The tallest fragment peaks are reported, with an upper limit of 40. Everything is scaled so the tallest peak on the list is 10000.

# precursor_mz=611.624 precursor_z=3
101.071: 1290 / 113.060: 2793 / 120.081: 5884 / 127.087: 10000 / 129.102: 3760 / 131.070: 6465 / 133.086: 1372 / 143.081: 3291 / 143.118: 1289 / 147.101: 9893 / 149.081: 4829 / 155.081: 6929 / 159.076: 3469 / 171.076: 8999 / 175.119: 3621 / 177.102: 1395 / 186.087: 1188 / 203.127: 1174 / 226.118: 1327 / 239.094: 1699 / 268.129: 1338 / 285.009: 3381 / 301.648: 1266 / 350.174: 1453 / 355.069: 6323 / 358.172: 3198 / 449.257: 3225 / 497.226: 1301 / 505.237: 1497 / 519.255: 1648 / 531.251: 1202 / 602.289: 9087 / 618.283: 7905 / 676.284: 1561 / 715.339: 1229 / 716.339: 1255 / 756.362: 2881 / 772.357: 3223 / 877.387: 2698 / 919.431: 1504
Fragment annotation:
m/z 127.087: a(2)
m/z 155.081: b(2)
m/z 175.119: y(1)
m/z 226.118: int AGP
m/z 268.129: b(3)
m/z 358.172: y(7)²⁺
m/z 505.237: y(5)
m/z 618.283: y(6)
m/z 715.339: y(7)
m/z 772.357: y(8)
m/z 877.387: b(10)
What it could be:
1. GPP[Oxidation]GPMGPP[Oxidation]GLAGPP[Oxidation]GESGR: 20%
2. GPP[Oxidation]GPMGPP[Oxidation]GLAGP[Oxidation]PGESGR: 5%
3. something unlisted: 75%
These differ only in where the modification sits.
Neutral mass: 1831.850 Da

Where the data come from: Organism: Homo sapiens. Sample details: material: normal palmar fascia explant tissue; clinical group: normal (carpal tunnel surgery control). Proteolytic enzyme: trypsin. Instrument for these spectra: Q Exactive.